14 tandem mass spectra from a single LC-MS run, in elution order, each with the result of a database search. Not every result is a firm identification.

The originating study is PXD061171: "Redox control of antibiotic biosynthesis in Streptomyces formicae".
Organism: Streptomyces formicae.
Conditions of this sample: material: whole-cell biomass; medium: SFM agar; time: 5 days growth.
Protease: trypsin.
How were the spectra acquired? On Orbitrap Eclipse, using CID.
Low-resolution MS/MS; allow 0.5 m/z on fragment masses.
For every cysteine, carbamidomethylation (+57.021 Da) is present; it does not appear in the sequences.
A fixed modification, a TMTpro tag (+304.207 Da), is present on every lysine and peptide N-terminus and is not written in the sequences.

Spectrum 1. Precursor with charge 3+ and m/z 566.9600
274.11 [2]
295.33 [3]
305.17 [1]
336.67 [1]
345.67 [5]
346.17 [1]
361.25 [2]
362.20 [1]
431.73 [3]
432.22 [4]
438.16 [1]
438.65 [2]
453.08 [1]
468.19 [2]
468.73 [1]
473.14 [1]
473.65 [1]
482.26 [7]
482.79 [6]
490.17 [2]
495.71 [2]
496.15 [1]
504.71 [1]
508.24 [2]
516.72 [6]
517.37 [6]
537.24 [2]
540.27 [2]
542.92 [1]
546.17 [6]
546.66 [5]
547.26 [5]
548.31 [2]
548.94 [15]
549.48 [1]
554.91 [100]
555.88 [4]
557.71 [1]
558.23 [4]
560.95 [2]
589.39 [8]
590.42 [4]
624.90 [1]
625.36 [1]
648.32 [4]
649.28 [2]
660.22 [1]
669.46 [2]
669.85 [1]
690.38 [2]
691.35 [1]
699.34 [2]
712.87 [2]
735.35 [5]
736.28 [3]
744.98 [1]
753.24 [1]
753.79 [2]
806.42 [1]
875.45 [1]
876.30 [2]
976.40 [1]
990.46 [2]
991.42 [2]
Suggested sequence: GGAVTDGTSTDASVR picked at isotope +1, probability 0.99
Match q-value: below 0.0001; Residues the ladder does not order: G1-A3, D6-G7, T10-D11, V14-R15
Annotation: 361.25 y3 | 431.73 b7 2+ | 432.22 y4 | 482.26 b8 2+ | 490.17 b3 | 516.72 b9-H2O 2+ | 554.91 y11 2+ | 589.39 b4 | 590.42 b4 iso1 | 648.32 y6 | 649.28 y6 iso1 | 690.38 b5 | 712.87 b13 2+ | 735.35 y7 | 736.28 y7 iso1

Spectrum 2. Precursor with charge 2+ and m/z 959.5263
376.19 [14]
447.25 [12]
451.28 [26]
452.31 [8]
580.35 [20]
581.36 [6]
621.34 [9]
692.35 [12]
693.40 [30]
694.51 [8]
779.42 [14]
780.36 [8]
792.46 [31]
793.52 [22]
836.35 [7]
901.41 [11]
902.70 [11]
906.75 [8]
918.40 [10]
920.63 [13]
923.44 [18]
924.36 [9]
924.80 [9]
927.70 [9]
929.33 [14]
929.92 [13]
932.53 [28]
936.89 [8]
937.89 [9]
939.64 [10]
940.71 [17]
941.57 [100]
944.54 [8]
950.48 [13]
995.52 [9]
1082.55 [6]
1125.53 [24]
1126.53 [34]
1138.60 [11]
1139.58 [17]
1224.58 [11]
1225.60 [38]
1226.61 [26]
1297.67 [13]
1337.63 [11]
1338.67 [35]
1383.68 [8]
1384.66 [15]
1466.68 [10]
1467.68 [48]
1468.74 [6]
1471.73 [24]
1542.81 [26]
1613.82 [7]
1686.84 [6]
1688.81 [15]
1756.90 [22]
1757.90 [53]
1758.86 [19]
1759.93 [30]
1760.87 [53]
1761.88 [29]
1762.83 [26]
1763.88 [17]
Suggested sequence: AASSASGSSDVLEK picked at isotope +1, probability 0.99
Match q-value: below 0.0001; Residues the ladder does not order: S9-D10
Annotation: 376.19 b1 | 447.25 b2 | 451.28 y1 | 452.31 y1 iso1 | 580.35 y2 | 581.36 y2 iso1 | 621.34 b4 | 692.35 b5 | 693.40 y3 | 694.51 y3 iso1 | 779.42 b6 | 780.36 b6 iso1 | 792.46 y4 | 836.35 b7 | 923.44 b8 | 924.36 b8 iso1 | 1125.53 b10 | 1138.60 y8 | 1224.58 b11 | 1225.60 y9 | 1226.61 y9 iso1 | 1337.63 b12 | 1383.68 y11 | 1466.68 b13

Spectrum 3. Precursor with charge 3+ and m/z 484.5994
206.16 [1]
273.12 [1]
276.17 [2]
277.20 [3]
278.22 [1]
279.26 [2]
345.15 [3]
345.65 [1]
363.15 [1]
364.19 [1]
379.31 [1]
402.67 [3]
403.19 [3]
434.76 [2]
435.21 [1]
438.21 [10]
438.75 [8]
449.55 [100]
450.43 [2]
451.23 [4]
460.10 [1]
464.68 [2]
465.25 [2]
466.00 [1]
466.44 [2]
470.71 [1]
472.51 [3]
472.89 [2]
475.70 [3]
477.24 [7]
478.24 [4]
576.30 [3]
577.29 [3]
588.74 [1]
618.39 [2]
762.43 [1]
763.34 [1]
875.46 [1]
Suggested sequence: AELADAVNSTR picked at isotope +1, probability 0.90
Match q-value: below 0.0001; Residues the ladder does not order: A1-D5, V7-R11
Annotation: 402.67 b5 2+ | 438.21 b6 2+ | 464.68 y9-H2O 2+ | 576.30 y5

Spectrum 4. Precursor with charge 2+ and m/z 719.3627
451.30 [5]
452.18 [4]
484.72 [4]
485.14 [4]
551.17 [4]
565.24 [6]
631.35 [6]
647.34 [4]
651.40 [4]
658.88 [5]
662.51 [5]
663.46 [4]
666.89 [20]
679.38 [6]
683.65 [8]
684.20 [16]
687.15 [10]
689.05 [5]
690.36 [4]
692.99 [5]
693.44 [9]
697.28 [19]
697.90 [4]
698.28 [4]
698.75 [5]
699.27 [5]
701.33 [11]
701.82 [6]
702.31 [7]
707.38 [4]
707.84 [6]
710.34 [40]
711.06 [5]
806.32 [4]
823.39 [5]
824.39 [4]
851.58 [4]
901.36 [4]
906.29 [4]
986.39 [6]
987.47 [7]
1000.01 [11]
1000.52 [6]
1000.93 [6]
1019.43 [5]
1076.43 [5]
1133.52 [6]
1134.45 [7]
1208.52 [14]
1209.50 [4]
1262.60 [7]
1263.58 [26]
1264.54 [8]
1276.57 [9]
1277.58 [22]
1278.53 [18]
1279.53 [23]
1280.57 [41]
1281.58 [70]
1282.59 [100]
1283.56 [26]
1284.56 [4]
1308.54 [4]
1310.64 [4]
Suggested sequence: GGMTATYFER picked at isotope +1, probability 0.60
Annotation: 451.30 y3 | 651.40 b4 | 697.28 y5-H2O | 710.34 p-H2O 2+ | 823.39 b6 | 986.39 b7 | 1000.52 y8-H2O | 1133.52 b8 | 1262.60 b9

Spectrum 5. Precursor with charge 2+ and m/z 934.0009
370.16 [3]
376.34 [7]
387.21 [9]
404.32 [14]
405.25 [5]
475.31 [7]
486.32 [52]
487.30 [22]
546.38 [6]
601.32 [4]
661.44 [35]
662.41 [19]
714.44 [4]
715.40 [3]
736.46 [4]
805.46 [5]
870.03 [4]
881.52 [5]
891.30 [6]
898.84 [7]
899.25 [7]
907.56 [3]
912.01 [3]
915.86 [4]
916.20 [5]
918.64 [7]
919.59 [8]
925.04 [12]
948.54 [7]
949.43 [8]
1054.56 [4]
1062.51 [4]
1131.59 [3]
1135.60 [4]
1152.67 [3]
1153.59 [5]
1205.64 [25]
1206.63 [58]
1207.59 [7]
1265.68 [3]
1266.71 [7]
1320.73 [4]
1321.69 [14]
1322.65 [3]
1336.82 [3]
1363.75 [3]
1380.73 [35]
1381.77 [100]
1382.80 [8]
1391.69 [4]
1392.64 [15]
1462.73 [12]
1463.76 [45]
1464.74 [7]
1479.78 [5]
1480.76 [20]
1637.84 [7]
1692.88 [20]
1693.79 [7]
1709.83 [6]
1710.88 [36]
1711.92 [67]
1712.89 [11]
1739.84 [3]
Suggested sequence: VAADGSFTVLDVPDR picked at isotope +1, probability 0.99
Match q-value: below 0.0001; Residues the ladder does not order: G5-S6, F7-V9, P13-R15
Annotation: 370.16 y3-NH3 | 376.34 a1 | 387.21 y3 | 404.32 b1 | 405.25 b1 iso1 | 475.31 b2 | 486.32 y4 | 487.30 y4 iso1 | 546.38 b3 | 601.32 y5 | 661.44 b4 | 662.41 b4 iso1 | 714.44 y6 | 805.46 b6 | 1131.59 y10-NH3 | 1135.60 b9-NH3 | 1152.67 b9 | 1205.64 y11 | 1265.68 b10 | 1320.73 y12 | 1363.75 b11-NH3 | 1380.73 b11 | 1391.69 y13 | 1462.73 y14 | 1479.78 b12

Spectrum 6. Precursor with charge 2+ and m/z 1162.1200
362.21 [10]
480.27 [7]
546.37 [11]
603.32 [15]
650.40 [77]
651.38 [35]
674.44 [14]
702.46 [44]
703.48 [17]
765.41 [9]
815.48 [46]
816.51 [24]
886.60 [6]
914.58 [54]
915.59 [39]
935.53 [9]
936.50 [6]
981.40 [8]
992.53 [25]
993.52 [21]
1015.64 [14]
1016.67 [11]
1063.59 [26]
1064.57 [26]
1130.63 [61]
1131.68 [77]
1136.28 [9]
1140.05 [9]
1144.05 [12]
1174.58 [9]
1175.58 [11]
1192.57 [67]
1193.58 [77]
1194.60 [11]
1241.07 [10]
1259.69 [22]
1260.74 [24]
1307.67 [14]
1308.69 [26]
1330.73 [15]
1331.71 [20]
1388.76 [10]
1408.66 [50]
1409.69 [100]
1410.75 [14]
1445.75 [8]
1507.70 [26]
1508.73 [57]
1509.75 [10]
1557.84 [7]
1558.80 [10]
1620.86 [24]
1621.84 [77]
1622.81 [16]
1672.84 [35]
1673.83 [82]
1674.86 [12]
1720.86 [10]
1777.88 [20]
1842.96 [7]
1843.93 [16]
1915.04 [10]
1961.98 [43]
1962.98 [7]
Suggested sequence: GPSGVLVTDEAGGLDAVAYAR picked at isotope +1, probability 0.99
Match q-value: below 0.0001; Residues the ladder does not order: P2-S3, G13-L14, A16-V17, A18-R21
Annotation: 362.21 b1 | 480.27 y4 | 546.37 b3 | 603.32 b4 | 650.40 y6 | 651.38 y6 iso1 | 674.44 a5 | 702.46 b5 | 703.48 b5 iso1 | 765.41 y7 | 815.48 b6 | 816.51 b6 iso1 | 886.60 a7 | 914.58 b7 | 915.59 b7 iso1 | 935.53 y9 | 936.50 y9 iso1 | 992.53 y10 | 1015.64 b8 | 1016.67 b8 iso1 | 1063.59 y11 | 1130.63 b9 | 1174.58 y12-H2O | 1175.58 y12-NH3 | 1192.57 y12 | 1259.69 b10 | 1307.67 y13 | 1330.73 b11 | 1408.66 y14 | 1507.70 y15 | 1557.84 b14 | 1620.86 y16 | 1672.84 b15 | 1842.96 b17

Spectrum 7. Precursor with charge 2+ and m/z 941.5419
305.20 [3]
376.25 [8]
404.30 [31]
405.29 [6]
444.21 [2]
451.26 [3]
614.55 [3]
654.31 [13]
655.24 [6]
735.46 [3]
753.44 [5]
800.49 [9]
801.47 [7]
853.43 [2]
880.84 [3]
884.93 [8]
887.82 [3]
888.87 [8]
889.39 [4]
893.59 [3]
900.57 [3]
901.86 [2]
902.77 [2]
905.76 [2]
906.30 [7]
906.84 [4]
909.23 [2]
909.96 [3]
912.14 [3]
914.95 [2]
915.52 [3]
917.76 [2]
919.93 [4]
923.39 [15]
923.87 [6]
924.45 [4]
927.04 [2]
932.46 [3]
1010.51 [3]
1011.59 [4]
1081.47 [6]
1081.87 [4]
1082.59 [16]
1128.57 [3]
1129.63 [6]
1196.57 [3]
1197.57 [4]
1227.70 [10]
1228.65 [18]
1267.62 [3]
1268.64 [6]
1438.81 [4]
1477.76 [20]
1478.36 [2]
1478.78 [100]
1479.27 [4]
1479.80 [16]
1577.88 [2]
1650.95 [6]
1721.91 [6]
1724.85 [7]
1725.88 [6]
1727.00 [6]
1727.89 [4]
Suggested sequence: VPIADASAVVPLPDGR picked at isotope +1, probability 0.99
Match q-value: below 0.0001; Residues the ladder does not order: P2-I3, A8-V9, P11-L12, P13-R16
Annotation: 376.25 a1 | 404.30 b1 | 405.29 b1 iso1 | 444.21 y4 | 654.31 y6 | 655.24 y6 iso1 | 735.46 y7-H2O | 753.44 y7 | 800.49 b5 | 853.43 b6-H2O | 923.39 y9 | 1010.51 y10 | 1011.59 b8-H2O | 1128.57 b9 | 1196.57 y12 | 1227.70 b10 | 1267.62 y13 | 1477.76 y15

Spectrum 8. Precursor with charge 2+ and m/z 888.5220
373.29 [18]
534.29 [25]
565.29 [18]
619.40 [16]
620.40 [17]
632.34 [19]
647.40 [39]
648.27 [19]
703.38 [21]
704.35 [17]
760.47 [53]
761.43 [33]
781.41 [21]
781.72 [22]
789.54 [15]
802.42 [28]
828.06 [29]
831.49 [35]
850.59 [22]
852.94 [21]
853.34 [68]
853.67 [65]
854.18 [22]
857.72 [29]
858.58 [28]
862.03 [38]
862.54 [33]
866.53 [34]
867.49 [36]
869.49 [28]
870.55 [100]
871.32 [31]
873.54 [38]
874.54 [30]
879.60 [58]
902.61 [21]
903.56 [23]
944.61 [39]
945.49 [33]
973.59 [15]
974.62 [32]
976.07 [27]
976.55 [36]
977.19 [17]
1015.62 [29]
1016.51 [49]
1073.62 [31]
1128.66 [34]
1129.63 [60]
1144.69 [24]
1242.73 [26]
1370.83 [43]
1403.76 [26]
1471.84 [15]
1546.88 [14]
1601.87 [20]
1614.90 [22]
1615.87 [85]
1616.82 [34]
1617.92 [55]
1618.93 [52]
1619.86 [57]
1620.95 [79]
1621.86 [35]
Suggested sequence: TQILAAAVAGSDVVR picked at isotope +1, probability 0.98
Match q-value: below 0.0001; Residues the ladder does not order: T1-Q2, G10-D12, V13-R15
Annotation: 373.29 y3 | 534.29 b2 | 565.29 y12 2+ | 619.40 a3 | 632.34 y6 | 647.40 b3 | 648.27 b3 iso1 | 703.38 y7 | 760.47 b4 | 761.43 b4 iso1 | 802.42 y8 | 831.49 b5 | 873.54 y9 | 902.61 b6 | 944.61 y10 | 973.59 b7 | 1015.62 y11 | 1128.66 y12

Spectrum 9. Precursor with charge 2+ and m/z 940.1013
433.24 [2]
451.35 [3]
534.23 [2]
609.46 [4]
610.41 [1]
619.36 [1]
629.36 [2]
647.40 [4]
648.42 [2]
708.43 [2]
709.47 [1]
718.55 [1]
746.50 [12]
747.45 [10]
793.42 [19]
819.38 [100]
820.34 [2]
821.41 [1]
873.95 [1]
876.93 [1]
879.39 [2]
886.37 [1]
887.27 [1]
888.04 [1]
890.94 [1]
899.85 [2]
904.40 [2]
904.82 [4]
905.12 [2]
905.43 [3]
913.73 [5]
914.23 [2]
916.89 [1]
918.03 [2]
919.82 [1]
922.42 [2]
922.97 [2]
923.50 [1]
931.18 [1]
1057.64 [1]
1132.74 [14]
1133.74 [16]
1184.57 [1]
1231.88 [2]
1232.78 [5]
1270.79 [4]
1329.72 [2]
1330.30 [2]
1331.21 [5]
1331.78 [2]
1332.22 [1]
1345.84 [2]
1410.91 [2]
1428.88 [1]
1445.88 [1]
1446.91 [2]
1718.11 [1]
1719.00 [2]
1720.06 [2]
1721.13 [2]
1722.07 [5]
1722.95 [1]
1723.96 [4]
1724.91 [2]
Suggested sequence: QTIVPLTIVSAK picked at isotope +1, probability 0.99
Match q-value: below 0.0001; Residues the ladder does not order: Q1-I3, P5-T7, S10-A11
Annotation: 451.35 y1 | 609.46 y3 | 610.41 y3 iso1 | 647.40 b3 | 648.42 b3 iso1 | 708.43 y4 | 709.47 y4 iso1 | 746.50 b4 | 1057.64 b7 | 1132.74 y8 | 1231.88 y9 | 1410.91 b11-NH3

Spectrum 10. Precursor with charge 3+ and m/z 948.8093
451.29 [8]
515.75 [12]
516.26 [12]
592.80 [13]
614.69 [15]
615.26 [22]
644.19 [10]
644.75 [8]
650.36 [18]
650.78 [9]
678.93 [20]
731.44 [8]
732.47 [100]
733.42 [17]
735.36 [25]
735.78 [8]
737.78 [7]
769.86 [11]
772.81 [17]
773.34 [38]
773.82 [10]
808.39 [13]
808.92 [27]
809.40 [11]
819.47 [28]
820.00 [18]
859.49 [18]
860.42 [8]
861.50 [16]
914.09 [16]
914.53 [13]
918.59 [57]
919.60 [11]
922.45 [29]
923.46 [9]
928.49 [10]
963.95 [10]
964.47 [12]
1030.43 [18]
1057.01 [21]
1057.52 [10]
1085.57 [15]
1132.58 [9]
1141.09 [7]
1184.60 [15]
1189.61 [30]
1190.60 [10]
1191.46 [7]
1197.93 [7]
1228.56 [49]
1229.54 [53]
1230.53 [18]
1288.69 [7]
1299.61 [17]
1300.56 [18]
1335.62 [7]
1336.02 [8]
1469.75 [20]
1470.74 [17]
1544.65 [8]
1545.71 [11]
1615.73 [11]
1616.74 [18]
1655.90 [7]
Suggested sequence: ILEQASPEDWAAPTPCANWNLR picked at isotope +1, probability 0.60
Annotation: 515.75 y8 2+ | 650.36 y11 2+ | 769.86 y13-H2O 2+ | 772.81 b11 2+ | 773.34 y6 | 808.39 b12 2+ | 859.49 b5 | 860.42 b5 iso1 | 918.59 a6 | 928.49 b6-H2O | 1030.43 y8 | 1228.56 y10 | 1299.61 y11 | 1335.62 b21 2+ | 1544.65 b11 | 1615.73 b12

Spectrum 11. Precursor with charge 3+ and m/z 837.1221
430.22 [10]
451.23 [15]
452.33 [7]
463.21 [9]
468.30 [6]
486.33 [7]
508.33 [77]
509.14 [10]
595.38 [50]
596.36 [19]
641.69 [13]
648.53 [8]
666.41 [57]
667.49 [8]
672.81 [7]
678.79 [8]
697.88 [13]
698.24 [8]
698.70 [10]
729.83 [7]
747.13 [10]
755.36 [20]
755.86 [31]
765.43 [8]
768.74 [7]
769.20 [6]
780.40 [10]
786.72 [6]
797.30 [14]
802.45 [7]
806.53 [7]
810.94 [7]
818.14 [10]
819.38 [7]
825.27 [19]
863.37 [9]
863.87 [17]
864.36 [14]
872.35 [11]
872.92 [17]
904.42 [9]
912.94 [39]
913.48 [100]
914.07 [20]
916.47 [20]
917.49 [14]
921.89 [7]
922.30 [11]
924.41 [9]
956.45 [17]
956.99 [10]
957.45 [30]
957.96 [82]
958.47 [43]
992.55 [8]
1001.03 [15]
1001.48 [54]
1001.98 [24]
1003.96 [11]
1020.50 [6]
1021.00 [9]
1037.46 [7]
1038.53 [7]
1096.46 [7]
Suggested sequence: YGSNVVLDELDFSVASGK picked at isotope +1, probability 0.99
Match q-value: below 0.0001; Residues the ladder does not order: G2-V6, E9-L10, F12-S13
Annotation: 451.23 y1 | 468.30 b1 | 508.33 y2 | 509.14 y2 iso1 | 595.38 y3 | 596.36 y3 iso1 | 666.41 y4 | 667.49 y4 iso1 | 678.79 y10 2+ | 697.88 b10 2+ | 755.86 b11 2+ | 765.43 y5 | 872.92 b13 2+ | 912.94 b14-H2O 2+ | 922.30 b14 2+ | 924.41 b6 | 957.96 b15 2+ | 1001.48 b16 2+ | 1037.46 b7

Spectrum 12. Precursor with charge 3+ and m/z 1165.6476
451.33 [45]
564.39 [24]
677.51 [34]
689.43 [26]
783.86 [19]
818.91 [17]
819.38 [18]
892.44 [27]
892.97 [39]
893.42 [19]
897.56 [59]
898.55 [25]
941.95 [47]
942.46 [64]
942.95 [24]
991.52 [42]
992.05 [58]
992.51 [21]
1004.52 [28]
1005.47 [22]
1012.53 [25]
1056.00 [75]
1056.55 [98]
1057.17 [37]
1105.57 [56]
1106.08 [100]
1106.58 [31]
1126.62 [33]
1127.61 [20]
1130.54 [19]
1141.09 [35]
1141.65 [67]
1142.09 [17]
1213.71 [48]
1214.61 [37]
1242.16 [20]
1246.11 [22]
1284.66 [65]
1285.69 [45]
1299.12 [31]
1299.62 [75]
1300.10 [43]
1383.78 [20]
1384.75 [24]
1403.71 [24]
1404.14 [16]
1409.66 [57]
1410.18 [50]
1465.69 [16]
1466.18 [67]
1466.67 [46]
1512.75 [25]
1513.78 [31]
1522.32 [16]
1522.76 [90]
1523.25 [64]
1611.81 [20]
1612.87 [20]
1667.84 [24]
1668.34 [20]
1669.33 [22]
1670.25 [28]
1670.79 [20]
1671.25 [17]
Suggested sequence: VGLDAEDKEAFVVEVASN[Deamidated]DGYLLK, probability 0.50 or VGLDAEDKEAFVVEVASNDGYLLK picked at isotope +1, probability 0.40
Annotation (best match): 451.33 y1 | 564.39 y2 | 677.51 y3 | 689.43 b4 | 783.86 b9 2+ | 819.38 b10 2+ | 892.44 b11 2+ | 897.56 y5 | 898.55 y5 iso1 | 942.46 b12 2+ | 992.05 b13 2+ | 1004.52 b7 | 1005.47 b7 iso1 | 1012.53 y6 | 1056.55 b14 2+ | 1106.08 b15 2+ | 1141.09 b16 2+ | 1242.16 b18 2+ | 1246.11 y17 2+ | 1299.62 b19 2+ | 1384.75 y10 | 1403.71 y20 2+ | 1409.66 b21 2+ | 1466.18 b22 2+ | 1513.78 y11 | 1522.76 b23 2+

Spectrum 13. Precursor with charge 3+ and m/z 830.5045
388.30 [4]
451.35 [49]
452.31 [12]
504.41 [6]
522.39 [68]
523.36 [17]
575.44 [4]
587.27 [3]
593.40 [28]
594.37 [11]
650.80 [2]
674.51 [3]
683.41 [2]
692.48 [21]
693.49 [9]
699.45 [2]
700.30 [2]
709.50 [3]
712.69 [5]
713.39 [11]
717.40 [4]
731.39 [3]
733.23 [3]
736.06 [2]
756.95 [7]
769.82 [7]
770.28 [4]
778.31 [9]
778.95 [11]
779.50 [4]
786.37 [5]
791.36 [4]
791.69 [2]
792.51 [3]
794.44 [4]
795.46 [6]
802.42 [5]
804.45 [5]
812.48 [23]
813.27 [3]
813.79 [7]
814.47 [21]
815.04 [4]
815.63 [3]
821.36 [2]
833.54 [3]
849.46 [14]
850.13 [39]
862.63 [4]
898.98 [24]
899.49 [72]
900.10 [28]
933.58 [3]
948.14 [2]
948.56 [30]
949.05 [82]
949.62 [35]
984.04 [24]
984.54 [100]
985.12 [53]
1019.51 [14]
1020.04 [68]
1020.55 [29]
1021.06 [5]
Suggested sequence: LDLSVPQVAGSAIAAVVAAK picked at isotope +1, probability 0.85
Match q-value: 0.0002; Residues the ladder does not order: L1-I13
Annotation: 451.35 y1 | 452.31 y1 iso1 | 504.41 y2-H2O | 522.39 y2 | 523.36 y2 iso1 | 575.44 y3-H2O | 593.40 y3 | 594.37 y3 iso1 | 674.51 y4-H2O | 692.48 y4 | 693.49 y4 iso1 | 778.95 b13 2+ | 791.69 y5 | 814.47 b5-H2O or b14 2+ | 849.46 b15 2+ | 862.63 y6 | 899.49 b16 2+ | 933.58 y7 | 949.05 b17 2+ | 984.54 b18 2+ | 1020.04 b19 2+

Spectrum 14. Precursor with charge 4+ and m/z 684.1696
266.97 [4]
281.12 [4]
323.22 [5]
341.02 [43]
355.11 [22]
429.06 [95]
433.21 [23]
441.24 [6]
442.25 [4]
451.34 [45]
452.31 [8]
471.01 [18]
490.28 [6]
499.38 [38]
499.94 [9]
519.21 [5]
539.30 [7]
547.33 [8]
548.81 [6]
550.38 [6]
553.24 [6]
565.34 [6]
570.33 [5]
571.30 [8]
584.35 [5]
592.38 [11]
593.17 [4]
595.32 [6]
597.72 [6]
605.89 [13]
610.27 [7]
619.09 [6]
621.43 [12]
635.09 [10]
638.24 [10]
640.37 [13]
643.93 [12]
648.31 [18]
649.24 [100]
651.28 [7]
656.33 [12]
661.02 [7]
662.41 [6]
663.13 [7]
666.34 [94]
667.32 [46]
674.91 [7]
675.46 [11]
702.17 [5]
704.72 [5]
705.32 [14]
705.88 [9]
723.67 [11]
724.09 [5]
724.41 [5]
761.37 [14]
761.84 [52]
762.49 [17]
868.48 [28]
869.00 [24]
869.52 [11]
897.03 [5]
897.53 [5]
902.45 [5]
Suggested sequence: VTTAMDLFLLLNVGGKK picked at isotope +1, probability 0.90
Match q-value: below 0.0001; Residues the ladder does not order: V1-F8, N12-V13, G15-K16
Annotation: 451.34 y1 | 452.31 y1 iso1 | 471.01 y3 2+ | 499.38 y4 2+ | 592.38 b8 2+ | 605.89 y6 2+ | 649.24 b9 2+ | 705.32 b10 2+ | 761.84 b11 2+ | 868.48 b13 2+